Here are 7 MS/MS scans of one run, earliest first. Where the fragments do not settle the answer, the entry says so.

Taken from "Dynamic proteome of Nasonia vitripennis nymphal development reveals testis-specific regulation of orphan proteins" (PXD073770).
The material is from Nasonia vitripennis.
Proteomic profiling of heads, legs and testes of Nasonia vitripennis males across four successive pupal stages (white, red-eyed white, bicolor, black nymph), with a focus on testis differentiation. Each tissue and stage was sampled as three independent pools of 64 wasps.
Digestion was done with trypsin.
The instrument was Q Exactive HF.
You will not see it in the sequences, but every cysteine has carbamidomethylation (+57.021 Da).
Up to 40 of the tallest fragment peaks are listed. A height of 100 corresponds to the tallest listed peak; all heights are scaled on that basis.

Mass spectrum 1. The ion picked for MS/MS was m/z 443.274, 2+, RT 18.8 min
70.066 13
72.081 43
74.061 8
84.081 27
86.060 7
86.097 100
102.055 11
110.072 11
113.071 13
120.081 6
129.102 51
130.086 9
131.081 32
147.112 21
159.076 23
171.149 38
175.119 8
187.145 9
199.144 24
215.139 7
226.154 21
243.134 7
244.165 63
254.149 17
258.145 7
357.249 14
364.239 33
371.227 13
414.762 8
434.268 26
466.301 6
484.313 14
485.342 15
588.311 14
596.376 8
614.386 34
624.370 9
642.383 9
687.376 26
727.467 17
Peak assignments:
147.112  y1
244.165  y2
357.249  y3
485.342  y4
614.386  y5
727.467  y6
364.239  y6++
414.762  y7++
159.076  b2
642.383  b6
129.102  y1-H2O
130.086  y1-NH3
226.154  y2-H2O
596.376  y5-H2O
254.149  b3-H2O
624.370  b6-H2O
131.081  a2
434.268  p-H2O++
187.145  internal TI-CO
215.139  internal TI
243.134  internal IE
258.145  internal EK
371.227  internal IEK
484.313  internal IEKL
70.066  immonium P
74.061  immonium T
84.081  immonium K-NH3
86.097  immonium L/I
102.055  immonium E
Candidate: GTIEKLPK (99%)
Calculated mass: 884.5331 Da | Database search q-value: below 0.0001 | Species: Nasonia vitripennis

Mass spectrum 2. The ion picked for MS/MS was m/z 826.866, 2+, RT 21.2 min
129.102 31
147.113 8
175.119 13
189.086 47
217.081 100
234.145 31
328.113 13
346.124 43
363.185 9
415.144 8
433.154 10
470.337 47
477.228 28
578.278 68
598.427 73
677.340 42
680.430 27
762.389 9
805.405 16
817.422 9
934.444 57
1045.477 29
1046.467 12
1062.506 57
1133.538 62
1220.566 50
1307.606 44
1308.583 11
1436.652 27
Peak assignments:
147.113  y1
234.145  y2
363.185  y3
477.228  y4
578.278  y5
677.340  y6
805.405  y7
934.444  y8
1062.506  y9
1133.538  y10
1220.566  y11
1307.606  y12
1436.652  y13
217.081  b2
346.124  b3
433.154  b4
129.102  y1-H2O
1045.477  y9-NH3
328.113  b3-H2O
415.144  b4-H2O
189.086  a2
Candidate: SEESSAQEQVTNESK (99%)
Calculated mass: 1651.7173 Da | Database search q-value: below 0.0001 | Species: Nasonia vitripennis

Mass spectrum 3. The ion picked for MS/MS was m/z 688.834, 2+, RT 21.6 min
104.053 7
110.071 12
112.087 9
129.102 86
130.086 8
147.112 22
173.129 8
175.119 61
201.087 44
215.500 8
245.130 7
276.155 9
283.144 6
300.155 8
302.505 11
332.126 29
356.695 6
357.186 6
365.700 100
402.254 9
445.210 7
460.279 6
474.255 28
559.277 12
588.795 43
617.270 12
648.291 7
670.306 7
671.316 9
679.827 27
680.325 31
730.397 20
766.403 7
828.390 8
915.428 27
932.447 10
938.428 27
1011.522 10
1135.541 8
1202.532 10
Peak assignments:
175.119  y1
402.254  y3
730.397  y6
365.700  y6++
932.447  y8
588.795  y10++
201.087  b2
332.126  b3
445.210  b4
1202.532  b11
356.695  y6-H2O++
357.186  y6-NH3++
828.390  y7-NH3
915.428  y8-NH3
679.827  p-H2O++
680.325  p-NH3++
245.130  internal ML
104.053  immonium M
112.087  immonium R-NH3
Candidate: AEMLSDQAEARR (99%)
Calculated mass: 1375.6514 Da | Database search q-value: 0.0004 | Species: Nasonia vitripennis

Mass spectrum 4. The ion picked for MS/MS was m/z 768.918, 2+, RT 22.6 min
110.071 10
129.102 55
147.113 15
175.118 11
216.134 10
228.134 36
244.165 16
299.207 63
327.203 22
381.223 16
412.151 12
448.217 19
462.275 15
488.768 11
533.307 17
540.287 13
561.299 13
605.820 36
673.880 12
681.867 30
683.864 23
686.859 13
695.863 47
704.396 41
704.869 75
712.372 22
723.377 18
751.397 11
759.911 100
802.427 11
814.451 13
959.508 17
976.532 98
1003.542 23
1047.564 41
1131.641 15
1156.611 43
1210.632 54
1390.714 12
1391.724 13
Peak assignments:
147.113  y1
381.223  y3
723.377  y7
976.532  y9
488.768  y9++
1047.564  y10
1210.632  y11
605.820  y11++
683.864  y13++
712.372  y14++
228.134  b3
327.203  b4
561.299  b6
814.451  b8
1156.611  b12
1390.714  b14
695.863  b14++
129.102  y1-H2O
959.508  y9-NH3
686.859  b14-H2O++
299.207  a4
533.307  a6
759.911  p-H2O++
110.071  immonium H
1391.724  b14 iso1
Candidate: LGGVYAPRPSTGPHK (99%)
Calculated mass: 1535.8209 Da | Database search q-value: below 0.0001 | Species: Nasonia vitripennis

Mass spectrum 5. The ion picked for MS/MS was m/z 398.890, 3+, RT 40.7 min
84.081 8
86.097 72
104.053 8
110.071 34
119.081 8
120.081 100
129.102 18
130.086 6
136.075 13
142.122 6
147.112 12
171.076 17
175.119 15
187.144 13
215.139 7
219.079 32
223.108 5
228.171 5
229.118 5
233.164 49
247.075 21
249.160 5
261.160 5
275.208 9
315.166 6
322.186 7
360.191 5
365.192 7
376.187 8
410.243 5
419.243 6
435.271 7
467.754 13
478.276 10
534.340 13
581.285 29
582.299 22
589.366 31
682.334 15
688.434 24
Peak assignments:
147.112  y1
275.208  y2
589.366  y5
688.434  y6
410.243  y7++
467.754  y8++
261.160  b2
376.187  b3
129.102  y1-H2O
130.086  y1-NH3
233.164  a2
219.079  internal DM-CO
228.171  internal VK
229.118  internal ID
247.075  internal DM
315.166  internal VSQ
84.081  immonium K-NH3
86.097  immonium L/I
104.053  immonium M
120.081  immonium F
Candidate: FIDMVSQVKK (99%)
Calculated mass: 1193.6478 Da | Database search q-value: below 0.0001 | Species: Nasonia vitripennis

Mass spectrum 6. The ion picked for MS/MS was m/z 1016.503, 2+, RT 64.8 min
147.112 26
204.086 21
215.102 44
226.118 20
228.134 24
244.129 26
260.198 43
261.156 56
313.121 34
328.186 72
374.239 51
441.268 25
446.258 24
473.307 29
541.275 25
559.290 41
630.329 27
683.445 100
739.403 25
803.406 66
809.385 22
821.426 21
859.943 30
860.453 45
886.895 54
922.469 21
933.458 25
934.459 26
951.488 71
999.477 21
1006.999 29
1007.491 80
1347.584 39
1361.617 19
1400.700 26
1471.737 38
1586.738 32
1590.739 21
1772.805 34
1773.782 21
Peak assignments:
147.112  y1
260.198  y2
446.258  y4
821.426  y7
809.385  b7
922.469  b8
1586.738  b13
1772.805  b15
886.895  b15++
933.458  y8-NH3
1007.491  p-H2O++
934.459  y8-NH3 iso1
Candidate: ETGREHVICEFLDADLK (70%); DVLIYHKQEHDLNIM(+15.99)F picked at isotope +1 (10%)
Different peptides fit this precursor.

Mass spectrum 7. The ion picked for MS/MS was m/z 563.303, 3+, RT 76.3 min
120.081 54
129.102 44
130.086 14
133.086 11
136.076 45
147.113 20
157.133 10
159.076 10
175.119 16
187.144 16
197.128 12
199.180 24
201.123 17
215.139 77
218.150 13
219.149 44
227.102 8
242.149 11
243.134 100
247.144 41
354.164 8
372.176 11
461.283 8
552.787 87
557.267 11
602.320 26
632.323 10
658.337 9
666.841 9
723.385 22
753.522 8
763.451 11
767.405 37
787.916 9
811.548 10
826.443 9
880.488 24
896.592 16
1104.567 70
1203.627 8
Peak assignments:
147.113  y1
218.150  y2
763.451  y6
1104.567  y9
552.787  y9++
1203.627  y10
602.320  y10++
666.841  y11++
723.385  y12++
243.134  b2
129.102  y1-H2O
130.086  y1-NH3
201.123  y2-NH3
215.139  a2
197.128  internal VP
227.102  internal PE
354.164  internal EIE-H2O
372.176  internal EIE
120.081  immonium F
Candidate: IEIEVPEDLREFAK (99%)
Calculated mass: 1686.8829 Da | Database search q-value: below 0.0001 | Species: Nasonia vitripennis